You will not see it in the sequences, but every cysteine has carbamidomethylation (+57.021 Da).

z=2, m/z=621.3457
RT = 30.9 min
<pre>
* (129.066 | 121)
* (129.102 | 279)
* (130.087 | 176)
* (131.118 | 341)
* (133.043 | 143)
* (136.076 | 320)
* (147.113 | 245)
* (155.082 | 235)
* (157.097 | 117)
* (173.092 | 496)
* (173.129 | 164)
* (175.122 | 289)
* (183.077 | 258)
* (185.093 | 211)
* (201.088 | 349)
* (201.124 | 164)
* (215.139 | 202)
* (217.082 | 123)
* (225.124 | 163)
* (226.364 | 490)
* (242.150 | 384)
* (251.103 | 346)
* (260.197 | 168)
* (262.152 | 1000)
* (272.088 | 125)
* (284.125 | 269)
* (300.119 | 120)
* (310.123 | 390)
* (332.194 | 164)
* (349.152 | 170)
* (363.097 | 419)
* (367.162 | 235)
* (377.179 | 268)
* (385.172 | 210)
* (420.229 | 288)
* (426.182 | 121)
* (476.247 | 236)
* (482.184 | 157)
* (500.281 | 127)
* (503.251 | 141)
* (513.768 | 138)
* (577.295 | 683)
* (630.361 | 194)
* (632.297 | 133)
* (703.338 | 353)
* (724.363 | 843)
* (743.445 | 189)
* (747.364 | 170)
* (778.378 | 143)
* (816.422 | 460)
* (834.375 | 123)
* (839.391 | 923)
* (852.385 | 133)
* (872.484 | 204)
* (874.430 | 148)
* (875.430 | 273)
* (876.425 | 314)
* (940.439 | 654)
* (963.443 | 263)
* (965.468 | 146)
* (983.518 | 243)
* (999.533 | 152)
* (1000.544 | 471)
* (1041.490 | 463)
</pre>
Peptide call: LQQELANIGQK - 90%
Elemental formula: C53H92N16O18 | Precursor mass error: -0.6 ppm | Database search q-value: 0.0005 | From protein: A-kinase anchor protein 9 (AKAP9, Q99996) | Location: 2359-2369 | Protein's organism: Homo sapiens | Residues whose order the peaks leave open: L1-Q2, A6-I8, G9-Q10
Fragment assignments: 129.102 (y1-H2O) | 130.087 (y1-NH3) | 147.113 (y1) | 225.124 (b2-NH3) | 242.150 (b2) | 332.194 (y3) | 630.361 (y6) | 743.445 (y7) | 872.484 (y8) | 983.518 (y9-NH3) | 1000.544 (y9)

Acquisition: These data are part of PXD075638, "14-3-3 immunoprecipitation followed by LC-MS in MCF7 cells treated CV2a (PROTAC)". The analysed material came from Homo sapiens. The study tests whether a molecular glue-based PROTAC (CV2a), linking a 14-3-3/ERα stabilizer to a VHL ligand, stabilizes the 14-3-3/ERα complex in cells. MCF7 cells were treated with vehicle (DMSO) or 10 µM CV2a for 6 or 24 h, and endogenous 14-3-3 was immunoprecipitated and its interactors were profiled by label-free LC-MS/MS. Recorded for this sample: strain: MCF7; material: cells; extract: pan-14-3-3 immunoprecipitation. Protease used: trypsin. Mass spectrometer Orbitrap Exploris 480, fragmentation HCD.